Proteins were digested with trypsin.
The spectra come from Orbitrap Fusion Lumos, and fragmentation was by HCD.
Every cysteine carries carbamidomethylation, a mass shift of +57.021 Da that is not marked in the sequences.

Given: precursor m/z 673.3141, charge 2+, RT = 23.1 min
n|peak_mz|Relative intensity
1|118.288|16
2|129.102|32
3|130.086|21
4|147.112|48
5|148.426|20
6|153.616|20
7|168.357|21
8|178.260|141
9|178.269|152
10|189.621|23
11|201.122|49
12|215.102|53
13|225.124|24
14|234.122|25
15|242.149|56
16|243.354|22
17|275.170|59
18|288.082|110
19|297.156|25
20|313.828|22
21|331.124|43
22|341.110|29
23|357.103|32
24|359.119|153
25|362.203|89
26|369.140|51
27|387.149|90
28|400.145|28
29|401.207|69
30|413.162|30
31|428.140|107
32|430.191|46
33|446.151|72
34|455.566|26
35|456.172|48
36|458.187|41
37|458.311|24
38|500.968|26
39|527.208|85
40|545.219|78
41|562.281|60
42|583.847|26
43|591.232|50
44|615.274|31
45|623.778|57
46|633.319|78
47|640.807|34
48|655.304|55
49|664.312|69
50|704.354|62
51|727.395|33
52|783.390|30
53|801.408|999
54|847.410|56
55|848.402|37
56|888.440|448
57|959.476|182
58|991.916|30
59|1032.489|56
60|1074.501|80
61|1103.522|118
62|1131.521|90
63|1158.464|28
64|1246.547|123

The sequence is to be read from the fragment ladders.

Precursor record: m/z 673.3141 | charge 2+ | neutral mass 1344.614 Da.

y ions in order from the C-terminus, measured from water plus a proton (19.018):
y1 147.112: +128.094 = K
y ion 275.170: +128.058 = a gap that could be Q, or A + G
y ion 362.203: +87.033 = S
y ion 562.281: +200.078 = a gap that could be A + E
y ion 633.319: +71.038 = A
y ion 704.354: +71.035 = A
y ion 801.408: +97.054 = P
y ion 888.440: +87.032 = S
y ion 959.476: +71.036 = A
y ion 1074.501: +115.025 = D
y ion 1131.521: +57.020 = G
y ion 1246.547: +115.026 = possibly D
Last y ion to whole peptide (MH+): 99.07 = V

b-ion series, N-terminus onward, starting at 1.007 (a proton):
b2 215.102: +214.095 = a gap that could be D + V
b4 387.149: +172.047 = a gap that could be D + G
b5 458.187: +71.038 = A
b6 545.219: +87.032 = S

Result: V{115.026}GDASPAA{200.078}S{128.058}K, incomplete where a mass is shown.

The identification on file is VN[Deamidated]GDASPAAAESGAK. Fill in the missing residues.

115.026 = N[Deamidated] (calculated 115.027)
200.078 = AE (calculated 200.080)
128.058 = GA (calculated 128.059)
Peptide mass: 1344.616 Da (calculated).

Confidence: 99%
What each peak is: 147.112 (y_1 +K), 275.170 (y_3 +GA), 362.203 (y_4 +S), 562.281 (y_6 +AE), 633.319 (y_7 +A), 704.354 (y_8 +A), 801.408 (y_9 +P), 401.207 (y_9 2+), 888.440 (y_10 +S), 959.476 (y_11 +A), 1074.501 (y_12 +D), 1131.521 (y_13 +G), 1246.547 (y_14 +N[Deamidated]), 623.778 (y_14 2+), 215.102 (b_2 +VN[Deamidated]), 387.149 (b_4 +GD), 458.187 (b_5 +A), 545.219 (b_6 +S), 129.102 (y_1-H2O), 130.086 (y_1-NH3), 201.122 (y_2-NH3), 783.390 (y_9-H2O), 369.140 (b_4-H2O), 527.208 (b_6-H2O), 430.191 (a_5), 664.312 (precursor-H2O 2+), 288.082 (N[Deamidated]GD internal), 331.124 (GDAS internal), 359.119 (N[Deamidated]GDA internal)